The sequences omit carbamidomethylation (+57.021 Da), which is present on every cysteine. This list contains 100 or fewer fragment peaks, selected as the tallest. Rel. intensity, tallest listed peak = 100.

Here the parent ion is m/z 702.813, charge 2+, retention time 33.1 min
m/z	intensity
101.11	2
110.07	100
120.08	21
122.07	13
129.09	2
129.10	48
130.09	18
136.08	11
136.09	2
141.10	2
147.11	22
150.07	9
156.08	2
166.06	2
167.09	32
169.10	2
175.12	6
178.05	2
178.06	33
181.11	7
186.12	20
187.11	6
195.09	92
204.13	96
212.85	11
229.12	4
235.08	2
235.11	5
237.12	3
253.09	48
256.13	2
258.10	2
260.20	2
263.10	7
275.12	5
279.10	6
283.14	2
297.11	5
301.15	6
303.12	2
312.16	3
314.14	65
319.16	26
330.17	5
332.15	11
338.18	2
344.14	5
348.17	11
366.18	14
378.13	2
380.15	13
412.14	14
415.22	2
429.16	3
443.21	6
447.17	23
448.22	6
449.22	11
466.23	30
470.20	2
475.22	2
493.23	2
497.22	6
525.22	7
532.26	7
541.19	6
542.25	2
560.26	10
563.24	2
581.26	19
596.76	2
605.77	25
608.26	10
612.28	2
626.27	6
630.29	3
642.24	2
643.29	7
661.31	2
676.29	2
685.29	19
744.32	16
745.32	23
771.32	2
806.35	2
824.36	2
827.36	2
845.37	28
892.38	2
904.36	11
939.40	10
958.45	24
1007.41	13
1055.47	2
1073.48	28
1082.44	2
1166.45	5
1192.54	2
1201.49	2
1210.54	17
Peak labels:
- y1 +K, 147.11
- y2 +G, 204.13
- y3 +D, 319.16
- y4 +F, 466.23
- y5 +D, 581.26
- y6 +Y, 744.32
- y7 +T, 845.37
- y8 +I, 958.45
- y9 +D, 1073.48
- y10 +H, 1210.54
- y10(2+), 605.77
- b2 +GH, 195.09
- b3 +H, 332.15
- b4 +D, 447.17
- b5 +I, 560.26
- b6 +T, 661.31
- b7 +Y, 824.36
- b8 +D, 939.40
- b8(2+), 470.20
- b10 +FD, 1201.49
- y1-18, 129.10
- y1-17, 130.09
- y2-18, 186.12
- y2-17, 187.11
- y3-18, 301.15
- y4-18, 448.22
- y5-18, 563.24
- y7-18, 827.36
- y9-18, 1055.47
- y10-18(2+), 596.76
- b3-18, 314.14
- b4-18, 429.16
- b5-18, 542.25
- b6-18, 643.29
- b7-18, 806.35
- a2, 167.09
- a5, 532.26
- internal DI, 229.12
- internal DF-28, 235.11
- internal HD, 253.09
- internal DF, 263.10
- internal HH, 275.12
- internal YD, 279.10
- internal DIT-18, 312.16
- internal DIT, 330.17
- internal HDI, 366.18
- internal DFD, 378.13
- internal TYD, 380.15
- internal YDFD, 541.19
- immonium K, 101.11
- immonium H, 110.07
- immonium F, 120.08
- immonium Y, 136.08
Rank 1: GHHDITYDFDGK
Conf.: firm
Molecular formula: C62H85N17O21; Matched intensity: 77%; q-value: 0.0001; Protein: Vitellogenin domain-containing protein (DPMN_192633, A0A9D4BFA6); Position in protein: 1299-1310

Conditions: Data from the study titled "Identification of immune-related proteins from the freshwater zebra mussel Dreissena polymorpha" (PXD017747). The analysed material came from Dreissena polymorpha. Digested with trypsin. Acquired on Q Exactive HF.